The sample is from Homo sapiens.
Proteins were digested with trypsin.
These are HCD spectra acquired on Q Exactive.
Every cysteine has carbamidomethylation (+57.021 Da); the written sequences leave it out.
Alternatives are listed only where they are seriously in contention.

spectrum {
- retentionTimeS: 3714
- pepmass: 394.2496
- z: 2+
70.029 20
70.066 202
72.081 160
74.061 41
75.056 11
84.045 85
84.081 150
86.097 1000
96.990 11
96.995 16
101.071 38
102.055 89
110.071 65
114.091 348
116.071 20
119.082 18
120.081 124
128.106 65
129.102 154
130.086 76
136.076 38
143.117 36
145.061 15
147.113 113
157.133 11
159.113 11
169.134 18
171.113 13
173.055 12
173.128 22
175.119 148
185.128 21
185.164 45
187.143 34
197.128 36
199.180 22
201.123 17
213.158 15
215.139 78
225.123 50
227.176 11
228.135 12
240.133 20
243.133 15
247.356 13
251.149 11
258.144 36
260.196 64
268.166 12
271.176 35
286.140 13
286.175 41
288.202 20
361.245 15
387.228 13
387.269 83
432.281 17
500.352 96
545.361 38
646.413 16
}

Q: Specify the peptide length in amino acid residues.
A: A total of 7 residues.

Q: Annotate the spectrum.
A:
| m/z | ion |
|---|---|
| 86.10 | immonium L/I |
| 129.10 | y1-H2O |
| 84.08 | immonium K-NH3 |
| 147.11 | y1 |
| 102.06 | immonium E |
| 84.05 | immonium E-H2O |
| 215.14 | a2 |
| 130.09 | y1-NH3 |
| 260.20 | y2 |
| 225.12 | b2-H2O |
| 74.06 | immonium T |
| 286.18 | internal-IAT |
| 545.36 | y5 |
| 432.28 | y4 |
| 243.13 | b2 |
| 361.25 | y3 |
| 268.17 | internal-IAT-H2O |

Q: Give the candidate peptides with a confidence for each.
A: LEIATLK (0.98)

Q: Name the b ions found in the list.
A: b2.

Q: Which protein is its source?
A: Ankyrin repeat domain-containing protein 30A (ANKRD30A, Q9BXX3), residues 1116 to 1122.